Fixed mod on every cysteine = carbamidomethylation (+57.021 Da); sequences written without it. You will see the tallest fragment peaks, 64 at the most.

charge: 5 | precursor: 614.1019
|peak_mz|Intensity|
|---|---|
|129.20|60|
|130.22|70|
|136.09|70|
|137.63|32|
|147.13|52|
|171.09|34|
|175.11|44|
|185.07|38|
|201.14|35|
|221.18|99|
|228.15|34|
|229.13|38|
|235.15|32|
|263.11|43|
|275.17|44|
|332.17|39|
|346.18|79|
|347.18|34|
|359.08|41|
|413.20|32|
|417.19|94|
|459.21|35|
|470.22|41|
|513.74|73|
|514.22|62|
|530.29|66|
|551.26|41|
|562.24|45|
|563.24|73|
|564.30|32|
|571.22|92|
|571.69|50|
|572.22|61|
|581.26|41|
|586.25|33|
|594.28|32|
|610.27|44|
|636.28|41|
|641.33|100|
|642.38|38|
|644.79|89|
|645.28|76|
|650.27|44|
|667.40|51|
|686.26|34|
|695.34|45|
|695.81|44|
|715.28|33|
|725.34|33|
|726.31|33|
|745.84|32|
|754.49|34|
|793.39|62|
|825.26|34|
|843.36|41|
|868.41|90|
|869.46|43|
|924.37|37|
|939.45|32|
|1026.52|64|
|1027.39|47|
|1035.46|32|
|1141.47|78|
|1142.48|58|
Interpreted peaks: y1 (147.13); y3 (275.17); y4 (346.18); y5 (417.19); y6 (530.29); y7 (667.40); y9 (868.41); y10 (939.45); y11 (1026.52); y12 (1141.47); y14++ (695.34); y15++ (745.84); b5 (581.26); b7 (843.36); b13++ (715.28); immonium Y (136.09); y9 iso1 (869.46); y11 iso1 (1027.39); y12 iso1 (1142.48)
Possible identities:
1) EKDAHYVVESTGLFTTFDSASNHLAAGAK [very strong, 99%]
Calculated monoisotopic mass: 3065.4730 Da
Backbone bonds with an ion: 15 of 28
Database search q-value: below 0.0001
Neutral mass: 3065.473 Da

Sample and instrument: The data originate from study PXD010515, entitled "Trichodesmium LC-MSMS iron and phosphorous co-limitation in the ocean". This one is from Trichodesmium erythraeum IMS101. Experimental condition: strain: IMS101. Protein cleavage by trypsin. MS/MS acquired on Orbitrap Fusion. MS2 resolution: low (0.5 m/z tolerance).